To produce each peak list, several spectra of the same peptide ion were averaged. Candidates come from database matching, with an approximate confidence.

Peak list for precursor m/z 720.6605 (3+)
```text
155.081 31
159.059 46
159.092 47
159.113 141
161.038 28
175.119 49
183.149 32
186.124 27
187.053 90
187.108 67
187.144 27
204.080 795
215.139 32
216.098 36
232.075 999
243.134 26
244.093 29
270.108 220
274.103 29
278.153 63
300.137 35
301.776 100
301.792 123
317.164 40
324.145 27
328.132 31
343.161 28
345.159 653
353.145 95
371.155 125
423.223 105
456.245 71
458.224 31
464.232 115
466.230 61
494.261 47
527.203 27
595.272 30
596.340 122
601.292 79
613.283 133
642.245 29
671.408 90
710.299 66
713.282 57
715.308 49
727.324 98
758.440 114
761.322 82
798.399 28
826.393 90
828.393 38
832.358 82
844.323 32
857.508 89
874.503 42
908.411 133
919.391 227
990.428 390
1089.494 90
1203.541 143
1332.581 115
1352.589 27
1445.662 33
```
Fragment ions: 278.153 = y2+ +MK, 464.232 = y3+ +W, 601.292 = y4+ +H, 761.322 = y5+ +C[Carbamidomethyl], 832.358 = y6+ +A, 919.391 = y7+ +S, 990.428 = y8+ +A, 1089.494 = y9+ +V, 1203.541 = y10+ +N, 1332.581 = y11+ +E, 1445.662 = y12+ +L, 908.411 = y16++, 232.075 = b2+ +C[Carbamidomethyl]A, 345.159 = b3+ +L, 715.308 = b7+, 828.393 = b8+ +L, 204.080 = a2+, 317.164 = a3+, 155.081 = PG internal, 187.144 = TL-CO internal, 215.139 = TL internal, 216.098 = EN-CO internal, 243.134 = LE internal, 244.093 = EN internal, 270.108 = PGD internal, 274.103 = GDT internal, 324.145 = HW internal, 343.161 = ENV internal, 371.155 = PGDT internal, 456.245 = LENV internal, 458.224 = TLEN internal, 613.283 = PGDTLE internal, 159.092 = imm. W
Ranking:
#1 C[Carbamidomethyl]ALPGDTLENVASAC[Carbamidomethyl]HWMK [99%]
Intensity explained: 71%
Backbone bonds with an ion: 13 of 18
Stretches of unproven order: C1-A2, P4-T7, M18-K19

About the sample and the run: The sample was sourced from Escherichia coli. The data were collected using HCD fragmentation.